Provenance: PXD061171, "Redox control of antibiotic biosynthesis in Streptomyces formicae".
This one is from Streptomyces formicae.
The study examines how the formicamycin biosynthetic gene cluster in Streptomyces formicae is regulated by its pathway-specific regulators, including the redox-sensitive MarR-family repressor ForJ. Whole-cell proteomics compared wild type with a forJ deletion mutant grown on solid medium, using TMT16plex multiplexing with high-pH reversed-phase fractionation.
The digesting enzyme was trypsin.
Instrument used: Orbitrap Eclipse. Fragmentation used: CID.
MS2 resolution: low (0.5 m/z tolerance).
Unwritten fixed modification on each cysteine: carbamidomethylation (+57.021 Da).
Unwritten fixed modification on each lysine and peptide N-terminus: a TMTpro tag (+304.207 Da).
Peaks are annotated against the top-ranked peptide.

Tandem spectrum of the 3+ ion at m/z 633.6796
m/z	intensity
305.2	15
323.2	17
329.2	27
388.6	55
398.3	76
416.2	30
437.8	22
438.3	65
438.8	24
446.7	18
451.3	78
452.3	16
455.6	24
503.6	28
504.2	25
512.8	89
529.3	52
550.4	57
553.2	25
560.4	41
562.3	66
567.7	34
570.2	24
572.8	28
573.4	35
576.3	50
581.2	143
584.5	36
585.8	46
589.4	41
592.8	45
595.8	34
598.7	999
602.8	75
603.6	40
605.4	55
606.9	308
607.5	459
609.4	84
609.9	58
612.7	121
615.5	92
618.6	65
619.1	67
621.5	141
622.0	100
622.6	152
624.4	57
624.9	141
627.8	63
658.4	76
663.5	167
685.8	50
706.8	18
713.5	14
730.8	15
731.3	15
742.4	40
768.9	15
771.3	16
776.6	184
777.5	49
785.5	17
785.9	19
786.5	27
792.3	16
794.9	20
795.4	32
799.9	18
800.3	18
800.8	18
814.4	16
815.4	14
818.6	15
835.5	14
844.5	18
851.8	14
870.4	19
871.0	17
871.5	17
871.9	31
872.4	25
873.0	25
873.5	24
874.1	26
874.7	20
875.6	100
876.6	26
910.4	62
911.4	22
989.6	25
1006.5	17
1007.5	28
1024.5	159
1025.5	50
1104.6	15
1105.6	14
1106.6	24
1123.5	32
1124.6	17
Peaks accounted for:
329.2: y3
416.2: y4
529.3: y5
658.4: y6
795.4: y7
910.4: y8
1024.5: y9
512.8: y9^2+
1123.5: y10
562.3: y10^2+
619.1: y11^2+
550.4: b3
663.5: b4
776.6: b5
875.6: b6
989.6: b7
621.5: b9^2+
742.4: b11^2+
612.7: b9-H2O^2+ or b9-NH3^2+
876.6: b6 M+1
911.4: y8 M+1
1025.5: y9 M+1
1124.6: y10 M+1
Best candidate: GSTLLVNN[Deamidated]HELSGPR
Chance of being right: 98%
Modified residues: deamidation on N8
Formula: C75[13C]7H136N22[15N]2O27
Calculated mass: 1898.0182 Da
Mass error: -0.7 ppm
Share of listed intensity explained: 27%
Bond coverage: 10 of 14
Species: Streptomyces formicae